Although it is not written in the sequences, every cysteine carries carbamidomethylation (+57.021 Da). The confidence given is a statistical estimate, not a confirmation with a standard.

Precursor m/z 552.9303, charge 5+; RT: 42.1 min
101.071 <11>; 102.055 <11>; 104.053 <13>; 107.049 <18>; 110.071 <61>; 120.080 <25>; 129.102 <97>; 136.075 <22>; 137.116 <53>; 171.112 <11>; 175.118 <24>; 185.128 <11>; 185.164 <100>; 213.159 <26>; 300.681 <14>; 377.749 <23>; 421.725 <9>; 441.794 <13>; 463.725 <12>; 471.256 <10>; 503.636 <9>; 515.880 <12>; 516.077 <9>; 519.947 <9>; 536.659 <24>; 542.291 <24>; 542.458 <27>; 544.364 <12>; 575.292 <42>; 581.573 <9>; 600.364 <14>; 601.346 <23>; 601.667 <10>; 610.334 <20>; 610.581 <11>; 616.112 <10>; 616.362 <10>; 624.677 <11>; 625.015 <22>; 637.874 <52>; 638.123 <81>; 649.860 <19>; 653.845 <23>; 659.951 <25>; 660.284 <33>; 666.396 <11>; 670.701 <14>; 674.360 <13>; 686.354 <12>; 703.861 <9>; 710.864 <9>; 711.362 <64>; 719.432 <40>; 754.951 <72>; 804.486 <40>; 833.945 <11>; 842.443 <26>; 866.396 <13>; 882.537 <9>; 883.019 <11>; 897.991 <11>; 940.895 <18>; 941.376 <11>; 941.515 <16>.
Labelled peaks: 175.118 [y1], 185.164 [a2], 213.159 [b2], 377.749 [y7(2+)], 441.794 [y8(2+)], 503.636 [y15(3+)], 536.659 [y16(3+)], 719.432 [y14(2+)], 754.951 [y15(2+)], 804.486 [y16(2+)], 882.537 [y18(2+)]
Candidates:
- VISSANRAVVGVVAGGGRIDKPILKAGR [fairly high, 90%]
Modifications: none; Elemental formula: C120H214N40O34; Precursor mass error: -3.4 ppm; Matched intensity: 25%; From protein: Large ribosomal subunit protein uL2 (RPL8, P62917); Protein's organism: Homo sapiens; Measured neutral mass: 2759.615 Da; Stretches of unproven order: V1-I2, S3-V10, G11-V12, G15-D20, P22-G27

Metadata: The material is from Homo sapiens. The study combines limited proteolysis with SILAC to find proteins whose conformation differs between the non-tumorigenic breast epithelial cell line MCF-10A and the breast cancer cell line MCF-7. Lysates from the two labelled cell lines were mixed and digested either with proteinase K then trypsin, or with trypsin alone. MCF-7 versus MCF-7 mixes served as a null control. Proteins were cut into peptides with trypsin. Fragmentation method: HCD.